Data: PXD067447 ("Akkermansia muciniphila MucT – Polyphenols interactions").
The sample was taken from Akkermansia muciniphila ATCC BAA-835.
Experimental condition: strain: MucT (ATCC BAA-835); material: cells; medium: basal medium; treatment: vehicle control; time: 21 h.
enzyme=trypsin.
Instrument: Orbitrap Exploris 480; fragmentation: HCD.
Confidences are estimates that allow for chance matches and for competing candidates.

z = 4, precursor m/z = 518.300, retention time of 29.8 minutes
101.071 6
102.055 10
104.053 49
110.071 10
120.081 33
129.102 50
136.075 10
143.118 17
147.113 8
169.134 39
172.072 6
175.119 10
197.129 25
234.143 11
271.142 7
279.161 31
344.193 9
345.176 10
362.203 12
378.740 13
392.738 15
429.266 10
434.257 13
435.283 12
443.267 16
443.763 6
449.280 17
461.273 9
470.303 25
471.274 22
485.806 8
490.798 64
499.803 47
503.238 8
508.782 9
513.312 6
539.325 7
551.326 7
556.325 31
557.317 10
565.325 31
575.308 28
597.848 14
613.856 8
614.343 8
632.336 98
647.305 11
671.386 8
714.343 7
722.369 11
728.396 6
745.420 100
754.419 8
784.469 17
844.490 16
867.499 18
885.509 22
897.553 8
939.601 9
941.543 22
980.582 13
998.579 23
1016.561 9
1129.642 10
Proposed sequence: RKIDSALLTMPVIGNVQSK
Certainty: firm, 99%
Other contenders: none in contention
Share of listed intensity explained: 66%
Bonds covered: 13 of 18
Source protein: Type II secretion system protein (Amuc_1584, B2ULL7)
Protein positions: 267-285
Observed mass: 2069.171 Da
Marked peaks: imm(Q) 101.071, imm(M) 104.053, y1-H2O 129.102, y1 147.113, internal PV-CO 169.134, internal GN 172.072, internal PV 197.129, y2 234.143, internal GNV 271.142, y3-H2O 344.193, y3-NH3 345.176, y3 362.203, b7 2+ 392.738, y4-H2O 443.267, b8 2+ 449.280, y4 461.273, y9 2+ 471.274, b9-H2O 2+ 490.798, b9 2+ 499.803, b4 513.312, b10-H2O 2+ 556.325, b10 2+ 565.325, b11 2+ 613.856, y6 632.336, b6 671.386, y7-NH3 728.396, y7 745.420, b7 784.469, y8 844.490, b8 897.553, y9 941.543, b9-H2O 980.582, b10 1129.642